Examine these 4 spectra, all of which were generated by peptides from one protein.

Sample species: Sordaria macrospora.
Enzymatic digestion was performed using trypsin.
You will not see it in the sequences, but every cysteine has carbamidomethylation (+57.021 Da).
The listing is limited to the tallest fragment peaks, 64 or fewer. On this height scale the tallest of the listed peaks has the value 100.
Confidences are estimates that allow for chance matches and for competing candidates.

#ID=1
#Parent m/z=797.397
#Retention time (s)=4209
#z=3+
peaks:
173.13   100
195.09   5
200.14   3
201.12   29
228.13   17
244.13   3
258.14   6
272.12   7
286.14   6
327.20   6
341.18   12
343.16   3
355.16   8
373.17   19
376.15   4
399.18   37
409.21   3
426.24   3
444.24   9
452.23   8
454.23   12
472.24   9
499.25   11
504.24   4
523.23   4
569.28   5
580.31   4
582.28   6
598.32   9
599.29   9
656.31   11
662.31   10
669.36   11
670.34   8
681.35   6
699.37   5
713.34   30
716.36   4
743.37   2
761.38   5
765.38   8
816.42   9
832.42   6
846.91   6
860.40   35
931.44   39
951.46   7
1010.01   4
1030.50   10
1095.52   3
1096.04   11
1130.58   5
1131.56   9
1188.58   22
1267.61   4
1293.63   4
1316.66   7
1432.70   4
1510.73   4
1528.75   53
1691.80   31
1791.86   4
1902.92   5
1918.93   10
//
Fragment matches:
173.13  a2
195.09  internal HG
200.14  internal VQ-CO
201.12  b2
228.13  internal VQ
244.13  internal DK
258.14  b3
272.12  internal GDV
286.14  internal LGD
327.20  internal VQV
341.18  internal PDK
343.16  internal DVQ
355.16  b4-H2O
373.17  b4
376.15  internal YPD
399.18  y3
444.24  a5
454.23  b5-H2O
472.24  b5
499.25  internal PDKGT
504.24  internal YPDK
569.28  y5
582.28  b6-H2O
598.32  internal PDKGTV
656.31  y6
681.35  b7-H2O
699.37  b7
713.34  y7
716.36  y14++
860.40  y8
931.44  y9
951.46  y18-NH3++
1030.50  y10
1095.52  y21++
1131.56  y11
1188.58  y12
1316.66  y13
1510.73  y15-H2O
1528.75  y15
1691.80  y16
1918.93  y18
Top hit: SLGDVQVYPDKGTVAFGSGLHGW 99%

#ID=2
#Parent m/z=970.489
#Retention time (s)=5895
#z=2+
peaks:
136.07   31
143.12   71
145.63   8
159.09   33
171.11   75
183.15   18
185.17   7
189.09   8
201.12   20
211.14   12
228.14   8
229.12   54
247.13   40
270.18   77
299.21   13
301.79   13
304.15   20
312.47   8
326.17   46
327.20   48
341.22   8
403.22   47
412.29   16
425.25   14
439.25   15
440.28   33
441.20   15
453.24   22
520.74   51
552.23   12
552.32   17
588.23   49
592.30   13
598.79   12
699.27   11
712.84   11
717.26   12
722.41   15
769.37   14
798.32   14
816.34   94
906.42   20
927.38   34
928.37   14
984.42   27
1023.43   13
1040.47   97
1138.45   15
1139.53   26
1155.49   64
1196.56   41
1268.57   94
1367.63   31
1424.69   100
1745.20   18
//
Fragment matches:
143.12  internal GL-CO
171.11  internal GL
183.15  internal PI-CO
201.12  a2
211.14  internal PI
228.14  internal NI
229.12  b2
247.13  y2
270.18  internal IVG
304.15  y3
326.17  b3
327.20  internal NIV
403.22  y4
439.25  b4
441.20  internal PIDD
453.24  internal PAGNI
588.23  internal PIDDM(ox)
798.32  b7-H2O
816.34  b7
984.42  b9
1023.43  b10-H2O
1138.45  b11-NH3
1155.49  b11
1268.57  b12
1367.63  b13
1424.69  b14
Top hit: VEPIDDM(ox)PAGNIVGLVGID 99%

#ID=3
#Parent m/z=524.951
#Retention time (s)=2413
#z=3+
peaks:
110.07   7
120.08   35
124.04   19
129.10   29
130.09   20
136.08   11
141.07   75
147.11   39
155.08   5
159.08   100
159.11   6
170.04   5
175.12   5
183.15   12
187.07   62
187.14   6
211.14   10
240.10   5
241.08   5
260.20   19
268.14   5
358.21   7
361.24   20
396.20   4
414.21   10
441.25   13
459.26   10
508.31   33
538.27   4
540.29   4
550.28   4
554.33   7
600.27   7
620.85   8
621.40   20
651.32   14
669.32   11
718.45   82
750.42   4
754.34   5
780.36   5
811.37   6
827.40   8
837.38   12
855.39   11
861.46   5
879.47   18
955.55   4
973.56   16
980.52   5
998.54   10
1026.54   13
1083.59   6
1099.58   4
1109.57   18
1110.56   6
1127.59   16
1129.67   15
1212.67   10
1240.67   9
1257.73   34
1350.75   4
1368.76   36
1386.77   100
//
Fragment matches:
120.08  immonium F
129.10  y1-H2O
130.09  y1-NH3
147.11  y1
155.08  internal PG
159.08  a2
183.15  internal PL-CO
187.07  b2
211.14  internal PL
260.20  y2
358.21  internal PLF
361.24  y3
396.20  internal EQR-H2O
414.21  internal EQR
459.26  internal TPLF
508.31  y4
600.27  b5
620.85  y11-NH3++
621.40  y5
718.45  y6
754.34  b7
827.40  a8
837.38  b8-H2O
855.39  b8
955.55  y9-H2O
973.56  y9
1129.67  y10
1257.73  y11
1368.76  y12-H2O
1386.77  y12
Top hit: GEEQRPGTPLFTIK 99%

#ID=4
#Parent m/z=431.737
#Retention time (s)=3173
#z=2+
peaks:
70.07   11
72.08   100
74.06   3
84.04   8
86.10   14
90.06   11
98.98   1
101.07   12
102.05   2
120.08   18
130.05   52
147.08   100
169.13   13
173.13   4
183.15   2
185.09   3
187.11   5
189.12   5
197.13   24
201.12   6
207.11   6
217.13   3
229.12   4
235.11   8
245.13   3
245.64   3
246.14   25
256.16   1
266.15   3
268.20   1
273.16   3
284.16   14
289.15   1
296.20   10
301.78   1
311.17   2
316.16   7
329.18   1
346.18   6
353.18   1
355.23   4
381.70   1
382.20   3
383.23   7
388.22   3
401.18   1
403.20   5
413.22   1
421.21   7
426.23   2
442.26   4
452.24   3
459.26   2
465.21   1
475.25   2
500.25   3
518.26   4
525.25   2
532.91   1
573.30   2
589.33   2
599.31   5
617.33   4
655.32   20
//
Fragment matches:
70.07  immonium P
72.08  immonium V
84.04  immonium Q-NH3
101.07  immonium Q
120.08  immonium F
130.05  y1-NH3
147.08  y1
169.13  internal PV-CO
185.09  internal SP
187.11  internal SV
197.13  internal PV
207.11  a2
229.12  y2-NH3
235.11  b2
246.14  y2
266.15  internal VSP-H2O
284.16  internal VSP
296.20  internal PVV
316.16  b3-H2O
383.23  internal VSPV
403.20  b4-H2O
421.21  b4
442.26  y4
500.25  b5-H2O
518.26  b5
589.33  a6
599.31  b6-H2O
617.33  b6
Top hit: FSVSPVVQ 98%

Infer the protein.
Elongation factor 2 (SMACR_00852, A0A8S9A7J5).

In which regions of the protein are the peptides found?
SLGDVQVYPDKGTVAFGSGLHGW (198-220), VEPIDDMPAGNIVGLVGID (443-461), FSVSPVVQ (484-491), GEEQRPGTPLFTIK (757-770).

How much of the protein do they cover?
8% of the sequence (64 out of 844 residues).